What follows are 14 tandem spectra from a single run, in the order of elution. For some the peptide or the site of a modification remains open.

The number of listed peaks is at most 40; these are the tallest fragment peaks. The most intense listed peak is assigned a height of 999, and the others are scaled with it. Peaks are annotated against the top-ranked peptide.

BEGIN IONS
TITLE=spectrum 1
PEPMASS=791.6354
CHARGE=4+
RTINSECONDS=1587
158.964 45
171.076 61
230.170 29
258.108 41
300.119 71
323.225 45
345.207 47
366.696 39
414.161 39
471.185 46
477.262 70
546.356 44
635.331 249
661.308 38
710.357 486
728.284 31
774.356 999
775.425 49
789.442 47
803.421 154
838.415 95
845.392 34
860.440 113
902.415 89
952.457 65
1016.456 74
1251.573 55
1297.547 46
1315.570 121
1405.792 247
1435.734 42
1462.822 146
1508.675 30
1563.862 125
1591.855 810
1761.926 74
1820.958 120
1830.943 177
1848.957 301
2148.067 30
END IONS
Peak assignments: y7 at 774.36 | b11 at 1591.86 | y7-64 at 710.36 | b14 at 1848.96 | b4 at 635.33 | b9 at 1405.79 | b14-18 at 1830.94 | b6 at 803.42 | b10 at 1462.82 | a11 at 1563.86 | y13 at 1315.57 | a14 at 1820.96 | b7 at 860.44 | y9-64 at 838.42 | y9 at 902.42 | b13 at 1761.93 | y10 at 1016.46 | int. GEP(+15.99) at 300.12 | b2 at 477.26 | y10-64 at 952.46 | int. GP(+15.99) at 171.08 | y13-64 at 1251.57 | a6 at 775.43 | int. P(+15.99)GENG at 471.19 | y13-18 at 1297.55 | int. P(+15.99)K(+304.21) at 546.36 | int. P(+15.99)GS at 258.11 | int. P(+15.99)GEN at 414.16 | y6 at 661.31 | y8 at 845.39 | y16-64 at 1508.68 | b17 at 2148.07
Hits:
1) (+304.21)-GDTGPAGP(+15.99)K(+304.21)GEP(+15.99)GSP(+15.99)GENGAP(+15.99)GQM(+15.99)GPR, probability 65%
2) (+304.21)-GDTGPAGP(+15.99)K(+304.21)GEP(+15.99)GSP(+15.99)GENGAP(+15.99)GQMGP(+15.99)R, probability 5%

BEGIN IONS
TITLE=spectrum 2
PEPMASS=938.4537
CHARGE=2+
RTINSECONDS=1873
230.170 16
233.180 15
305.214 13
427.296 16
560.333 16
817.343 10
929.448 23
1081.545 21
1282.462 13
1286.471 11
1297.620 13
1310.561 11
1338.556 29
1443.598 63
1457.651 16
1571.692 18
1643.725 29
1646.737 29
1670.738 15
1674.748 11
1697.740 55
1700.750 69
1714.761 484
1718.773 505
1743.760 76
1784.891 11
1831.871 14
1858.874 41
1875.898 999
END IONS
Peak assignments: precursor at 1875.90 | b8 at 1338.56 | precursor-18^2 at 929.45 | y6 at 1081.55 | y9 at 1457.65 | y8 at 1297.62 | whole tag at 305.21 | a8 at 1310.56
Hits:
1) (+304.21)-NC(+57.02)SETQYESK(+304.21) + a sodium ion in place of a proton (+21.982 Da) (site open), probability 40%

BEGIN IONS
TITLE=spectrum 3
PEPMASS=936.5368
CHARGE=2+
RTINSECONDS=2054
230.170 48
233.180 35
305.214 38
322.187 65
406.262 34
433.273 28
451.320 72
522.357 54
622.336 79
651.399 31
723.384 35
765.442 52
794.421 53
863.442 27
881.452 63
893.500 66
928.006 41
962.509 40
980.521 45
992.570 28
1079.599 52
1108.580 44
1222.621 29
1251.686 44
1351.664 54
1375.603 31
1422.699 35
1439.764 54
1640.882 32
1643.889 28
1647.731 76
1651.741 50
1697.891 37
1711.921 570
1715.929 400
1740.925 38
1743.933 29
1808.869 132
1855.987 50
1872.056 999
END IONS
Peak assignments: precursor at 1872.06 | y1 at 451.32 | precursor-17^2 at 928.01 | whole tag at 305.21
Hits:
1) (+304.21)-YGEEK(+304.21)PSK(+304.21) + a sodium ion in place of a proton (+21.982 Da) (site open), probability 25%
2) (+304.21)-QLARGM(+15.99)GVSEAK(+304.21) selected as M+1, probability 25%

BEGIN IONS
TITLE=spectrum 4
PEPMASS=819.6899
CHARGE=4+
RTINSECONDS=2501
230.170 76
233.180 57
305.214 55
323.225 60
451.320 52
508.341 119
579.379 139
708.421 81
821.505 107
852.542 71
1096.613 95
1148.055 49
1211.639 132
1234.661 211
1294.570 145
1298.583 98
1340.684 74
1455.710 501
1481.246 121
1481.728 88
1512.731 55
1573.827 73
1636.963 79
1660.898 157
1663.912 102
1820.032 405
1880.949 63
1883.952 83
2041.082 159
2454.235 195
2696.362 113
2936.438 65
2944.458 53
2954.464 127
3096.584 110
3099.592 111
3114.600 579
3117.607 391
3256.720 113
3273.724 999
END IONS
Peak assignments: b7 at 1455.71 | y9 at 1234.66 | y3 at 579.38 | b5 at 1211.64 | y2 at 508.34 | y5 at 821.51 | b4 at 1096.61 | y4 at 708.42 | b6 at 1340.68 | b2 at 852.54 | whole tag at 305.21 | b8 at 1512.73 | y1 at 451.32
Hits:
1) (+304.21)-K(+304.21)DEDDEN(+0.98)GPK(+304.21)PNSDLEAGK(+304.21), probability 99%
Modified residues: a TMTpro tag on the N-terminus, a TMTpro tag on K1, deamidation on N7, a TMTpro tag on K10 and a TMTpro tag on K19; Precursor error: -0.2 ppm; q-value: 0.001; Stretches of unproven order: K1-D2, E3-D4, P9-K10, P11-D14

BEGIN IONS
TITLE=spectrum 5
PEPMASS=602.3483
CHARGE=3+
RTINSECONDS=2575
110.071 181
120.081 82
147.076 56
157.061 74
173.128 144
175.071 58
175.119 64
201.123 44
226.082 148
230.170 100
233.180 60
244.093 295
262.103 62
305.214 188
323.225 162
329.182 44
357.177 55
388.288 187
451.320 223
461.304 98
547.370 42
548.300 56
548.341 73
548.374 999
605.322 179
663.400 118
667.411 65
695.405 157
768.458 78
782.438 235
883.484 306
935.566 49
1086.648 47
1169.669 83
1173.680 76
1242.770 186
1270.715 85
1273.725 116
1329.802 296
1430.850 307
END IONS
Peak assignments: y2 at 548.37 | y7 at 1430.85 | y6 at 1329.80 | b3-18 at 244.09 | int. SFK(+304.21)D at 782.44 | y1 at 451.32 | whole tag at 305.21 | y5 at 1242.77 | int. FK(+304.21)D at 695.41 | int. SI-28 at 173.13 | y3 at 663.40 | F immonium at 120.08 | int. TSFK(+304.21) at 768.46 | b2-18 at 157.06 | int. SFK(+304.21) at 667.41 | b3 at 262.10 | b2 at 175.07 | a2 at 147.08 | b4-18 at 357.18 | int. SI at 201.12
Hits:
1) SSSITSFK(+304.21)DPK(+304.21), probability 99%
Modified residues: a TMTpro tag on K8 and a TMTpro tag on K11; Precursor error: +0.2 ppm; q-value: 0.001; Stretches of unproven order: F7-K8

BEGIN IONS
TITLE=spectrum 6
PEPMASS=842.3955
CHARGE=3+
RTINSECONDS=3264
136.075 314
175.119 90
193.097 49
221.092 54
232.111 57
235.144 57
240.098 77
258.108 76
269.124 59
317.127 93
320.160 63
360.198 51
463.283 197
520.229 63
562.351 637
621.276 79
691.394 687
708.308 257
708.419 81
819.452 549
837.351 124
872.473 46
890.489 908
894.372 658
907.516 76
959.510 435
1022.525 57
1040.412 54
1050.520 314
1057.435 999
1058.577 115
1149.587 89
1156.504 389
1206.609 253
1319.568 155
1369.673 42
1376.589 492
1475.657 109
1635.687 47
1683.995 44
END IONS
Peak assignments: y9 at 1057.44 | b6 at 890.49 | b4 at 691.39 | y8 at 894.37 | b3 at 562.35 | b5 at 819.45 | y12 at 1376.59 | y10 at 1156.50 | Y immonium at 136.08 | b7 at 1050.52 | y6 at 708.31 | b9 at 1206.61 | b2 at 463.28 | y11 at 1319.57 | y7 at 837.35 | y13 at 1475.66 | int. C(+57.02)VG at 317.13 | y1 at 175.12 | b8 at 1149.59 | y5 at 621.28 | int. EQ-18 at 240.10 | int. EQ at 258.11 | y4 at 520.23 | int. VGY at 320.16 | a7 at 1022.53 | int. GY at 221.09 | y9-17 at 1040.41 | y3 at 360.20 | int. GY-28 at 193.10 | y14 at 1635.69 | b6-18 at 872.47 | b10 at 1369.67
Hits:
1) (+304.21)-SAVEQAC(+57.02)VGYVYGESTC(+57.02)GQR, probability 99%
Modified residues: a TMTpro tag on the N-terminus, carbamidomethylation on C7 and carbamidomethylation on C17; Precursor error: -0.0 ppm; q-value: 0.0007; From protein: Sterol carrier protein 2 (Scp2, P11915); Stretches of unproven order: S1-A2, G18-Q19

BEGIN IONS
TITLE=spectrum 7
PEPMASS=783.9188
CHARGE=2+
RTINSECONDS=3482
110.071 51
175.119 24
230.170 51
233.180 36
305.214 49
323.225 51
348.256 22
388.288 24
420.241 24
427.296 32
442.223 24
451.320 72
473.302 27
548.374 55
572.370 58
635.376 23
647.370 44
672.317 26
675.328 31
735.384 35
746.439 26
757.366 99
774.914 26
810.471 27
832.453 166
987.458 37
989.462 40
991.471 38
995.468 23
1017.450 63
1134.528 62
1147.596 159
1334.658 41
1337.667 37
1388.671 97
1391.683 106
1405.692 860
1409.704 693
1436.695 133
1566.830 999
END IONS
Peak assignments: precursor at 1566.83 | y4 at 832.45 | y7 at 1147.60 | y1 at 451.32 | b6 at 1017.45 | whole tag at 305.21 | b4 at 735.38 | precursor-18^2 at 774.91 | b1 at 420.24
Hits:
1) (+304.21)-DSLDMEVK(+304.21) plus a sodium ion in place of a proton (+21.982 Da), site not determined, probability 40%

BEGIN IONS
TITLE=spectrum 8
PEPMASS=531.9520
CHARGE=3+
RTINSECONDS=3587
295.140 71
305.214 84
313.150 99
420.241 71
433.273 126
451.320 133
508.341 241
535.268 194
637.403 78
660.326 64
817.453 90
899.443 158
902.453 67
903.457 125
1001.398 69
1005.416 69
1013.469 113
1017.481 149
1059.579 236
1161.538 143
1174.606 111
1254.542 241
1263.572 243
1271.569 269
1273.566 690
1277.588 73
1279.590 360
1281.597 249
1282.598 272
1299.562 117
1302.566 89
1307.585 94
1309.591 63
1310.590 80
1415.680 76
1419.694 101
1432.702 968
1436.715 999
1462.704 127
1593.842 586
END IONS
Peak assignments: precursor at 1593.84 | y6 at 1059.58 | b2 at 535.27 | y1 at 451.32 | y7 at 1174.61 | whole tag at 305.21 | b1 at 420.24
Hits:
1) (+304.21)-DDIENMVK(+304.21) plus a sodium ion in place of a proton (+21.982 Da), site not determined, probability 25%

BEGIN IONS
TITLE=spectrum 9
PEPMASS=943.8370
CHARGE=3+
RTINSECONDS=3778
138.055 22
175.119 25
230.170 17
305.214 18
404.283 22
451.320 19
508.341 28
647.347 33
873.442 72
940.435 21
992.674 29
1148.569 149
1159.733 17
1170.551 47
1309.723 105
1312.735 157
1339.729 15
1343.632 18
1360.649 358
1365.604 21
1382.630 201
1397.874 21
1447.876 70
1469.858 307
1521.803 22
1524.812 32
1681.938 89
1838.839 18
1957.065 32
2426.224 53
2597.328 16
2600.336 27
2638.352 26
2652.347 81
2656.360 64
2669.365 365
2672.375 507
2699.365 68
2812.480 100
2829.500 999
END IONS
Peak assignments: precursor at 2829.50 | y13 at 1360.65 | b9 at 1469.86 | y11 at 1148.57 | b11 at 1681.94 | y9 at 873.44 | y21 at 2426.22 | y7 at 647.35 | b13 at 1957.07 | b4 at 992.67 | b21-17 at 2638.35 | y1 at 175.12 | b1 at 404.28 | y13-17 at 1343.63 | whole tag at 305.21
Hits:
1) (+304.21)-VGVK(+304.21)PVGSDPDFQPELSGAGSR + a sodium ion in place of a proton (+21.982 Da) (site open), probability 40%

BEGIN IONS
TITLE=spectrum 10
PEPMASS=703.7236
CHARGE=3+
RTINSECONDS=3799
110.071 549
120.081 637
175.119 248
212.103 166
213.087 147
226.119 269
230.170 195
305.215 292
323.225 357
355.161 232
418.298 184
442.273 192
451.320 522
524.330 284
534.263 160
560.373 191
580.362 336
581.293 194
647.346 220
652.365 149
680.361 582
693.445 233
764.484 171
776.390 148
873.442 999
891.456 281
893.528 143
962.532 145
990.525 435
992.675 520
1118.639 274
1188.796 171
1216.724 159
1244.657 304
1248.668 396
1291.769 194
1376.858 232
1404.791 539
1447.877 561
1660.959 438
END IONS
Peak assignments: b5-18 at 873.44 | b3 at 680.36 | y1 at 451.32 | b6 at 990.53 | y2 at 580.36 | whole tag at 305.22 | b5 at 891.46 | y7 at 1118.64 | y3 at 693.45 | int. PQE at 355.16 | b2 at 581.29 | y4 at 764.48 | a3 at 652.37 | a6 at 962.53 | y5 at 893.53
Hits:
1) (+304.21)-EM(+15.99)VPNVPQEALEK(+304.21) selected as M+1, probability 99%
Modified residues: a TMTpro tag on the N-terminus, oxidation on M2 and a TMTpro tag on K13; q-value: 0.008; Stretches of unproven order: E1-M2, P4-N5, P7-Q8

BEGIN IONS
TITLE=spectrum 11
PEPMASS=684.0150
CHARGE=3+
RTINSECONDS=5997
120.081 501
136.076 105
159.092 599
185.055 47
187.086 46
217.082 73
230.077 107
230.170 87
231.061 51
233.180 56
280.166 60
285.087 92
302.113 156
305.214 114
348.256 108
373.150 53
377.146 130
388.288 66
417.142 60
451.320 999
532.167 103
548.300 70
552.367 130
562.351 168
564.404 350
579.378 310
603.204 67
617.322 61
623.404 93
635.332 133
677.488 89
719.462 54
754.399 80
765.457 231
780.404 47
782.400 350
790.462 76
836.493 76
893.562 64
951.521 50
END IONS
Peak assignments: y1 at 451.32 | F immonium at 120.08 | y2 at 564.40 | b3 at 377.15 | whole tag at 305.21 | b2 at 230.08 | y3 at 677.49 | y5 at 893.56
Hits:
1) NDFMGAMSFGVSELLK(+304.21), probability 90%
Modified residues: a TMTpro tag on K16; Precursor error: -0.2 ppm; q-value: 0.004; From protein: Protein kinase C gamma type (Prkcg, P63319); Stretches of unproven order: N1-D2, M4-V11, S12-E13

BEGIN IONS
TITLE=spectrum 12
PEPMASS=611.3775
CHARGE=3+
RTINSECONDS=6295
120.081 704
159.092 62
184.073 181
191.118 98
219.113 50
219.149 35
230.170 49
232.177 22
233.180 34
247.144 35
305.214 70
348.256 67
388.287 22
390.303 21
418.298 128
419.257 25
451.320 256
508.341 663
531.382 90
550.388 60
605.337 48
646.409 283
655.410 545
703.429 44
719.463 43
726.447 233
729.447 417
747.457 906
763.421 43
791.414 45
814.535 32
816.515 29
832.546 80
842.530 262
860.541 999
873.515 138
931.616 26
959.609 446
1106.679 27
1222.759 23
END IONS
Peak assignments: b5 at 860.54 | b4 at 747.46 | F immonium at 120.08 | y2 at 508.34 | y3 at 655.41 | b6 at 959.61 | b4-18 at 729.45 | b3 at 646.41 | b5-18 at 842.53 | y1 at 451.32 | y4 at 726.45 | y5 at 873.52 | b1 at 418.30 | int. FA-28 at 191.12 | b2 at 531.38 | a5 at 832.55 | whole tag at 305.21 | int. FA at 219.11 | a4 at 719.46 | int. VF at 247.14 | int. VF-28 at 219.15 | b7 at 1106.68 | a6 at 931.62 | a1 at 390.30
Hits:
1) (+304.21)-ILDTLVFAFGK(+304.21), probability 99%
Modified residues: a TMTpro tag on the N-terminus and a TMTpro tag on K11; Precursor error: +0.1 ppm; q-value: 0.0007; From protein: Transportin 2 (Tnpo2, D3ZER6); Stretches of unproven order: none

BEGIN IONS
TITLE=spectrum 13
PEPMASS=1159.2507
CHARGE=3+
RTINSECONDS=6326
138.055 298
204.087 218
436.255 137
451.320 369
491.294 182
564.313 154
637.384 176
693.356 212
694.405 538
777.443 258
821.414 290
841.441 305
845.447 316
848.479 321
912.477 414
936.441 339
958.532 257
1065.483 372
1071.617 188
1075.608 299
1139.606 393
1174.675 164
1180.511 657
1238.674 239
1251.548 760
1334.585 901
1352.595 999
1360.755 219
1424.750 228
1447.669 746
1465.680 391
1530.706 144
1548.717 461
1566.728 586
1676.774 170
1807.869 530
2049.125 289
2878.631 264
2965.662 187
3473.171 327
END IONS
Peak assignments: b9 at 1352.60 | b9-18 at 1334.59 | b8 at 1251.55 | b10-18 at 1447.67 | b7 at 1180.51 | b11 at 1566.73 | y4 at 694.41 | b13 at 1807.87 | b11-18 at 1548.72 | y6 at 912.48 | y8 at 1139.61 | b10 at 1465.68 | b6 at 1065.48 | y1 at 451.32 | b5 at 936.44 | y6-64 at 848.48 | y5 at 841.44 | y8-64 at 1075.61 | b4 at 821.41 | y5-64 at 777.44 | y9 at 1238.67 | y10 at 1424.75 | y10-64 at 1360.76 | b3 at 693.36 | y3 at 637.38 | b12-18 at 1676.77 | y9-64 at 1174.68 | b2 at 564.31 | b1 at 436.26
Hits:
1) (+304.21)-MQEQDEDATLTQLATAWVNLAM(+15.99)GGEK(+304.21) selected as M+1, probability 99%
Modified residues: a TMTpro tag on the N-terminus, oxidation on M22 and a TMTpro tag on K26; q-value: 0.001; Stretches of unproven order: Q12-L13, A14-A16, N19-L20, G24-E25

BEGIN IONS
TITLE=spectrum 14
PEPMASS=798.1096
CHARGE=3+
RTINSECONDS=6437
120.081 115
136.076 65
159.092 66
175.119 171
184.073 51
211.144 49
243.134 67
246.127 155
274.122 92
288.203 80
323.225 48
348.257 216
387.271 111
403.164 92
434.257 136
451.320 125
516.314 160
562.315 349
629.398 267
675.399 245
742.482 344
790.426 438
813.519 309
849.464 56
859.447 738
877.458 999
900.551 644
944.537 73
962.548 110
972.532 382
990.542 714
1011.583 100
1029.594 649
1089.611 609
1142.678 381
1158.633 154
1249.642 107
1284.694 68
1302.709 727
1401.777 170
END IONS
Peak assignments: b5 at 877.46 | b5-18 at 859.45 | y11 at 1302.71 | b6 at 990.54 | y9 at 1029.59 | y8 at 900.55 | b7 at 1089.61 | b4 at 790.43 | b6-18 at 972.53 | y10 at 1142.68 | b2 at 562.32 | y6 at 742.48 | y7 at 813.52 | y5 at 629.40 | b3 at 675.40 | y1 at 175.12 | y12 at 1401.78 | y4 at 516.31 | int. C(+57.02)L-28 at 246.13 | b1 at 434.26 | y3 at 387.27 | a6 at 962.55 | b8 at 1249.64 | y9-18 at 1011.58 | int. C(+57.02)L at 274.12 | int. C(+57.02)LE at 403.16 | y2 at 288.20 | y11-18 at 1284.69 | int. LE at 243.13 | a5 at 849.46
Hits:
1) (+304.21)-EQLDSLVC(+57.02)LESAILEVLR selected as M+1, probability 99%
Modified residues: a TMTpro tag on the N-terminus and carbamidomethylation on C8; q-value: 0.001; From protein: 25-hydroxycholesterol 7-alpha-hydroxylase (Cyp7b1, Q63688); Stretches of unproven order: none

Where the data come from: Sample species: Rattus norvegicus. Young adult (8 weeks) and aged (70 weeks) rats received ethanol or water by gavage every other day ten times, then were tested for spatial memory and behavioral flexibility. Hippocampal proteomes and phosphoproteomes were compared between ethanol- and water-treated rats within each age group using TMTpro multiplexing, with one plex per age group fractionated into many runs. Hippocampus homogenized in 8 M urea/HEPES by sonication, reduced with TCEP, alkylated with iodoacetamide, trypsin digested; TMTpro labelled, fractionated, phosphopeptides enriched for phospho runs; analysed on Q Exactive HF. Peptides were generated by digestion with trypsin. Spectra were acquired on Q Exactive HF.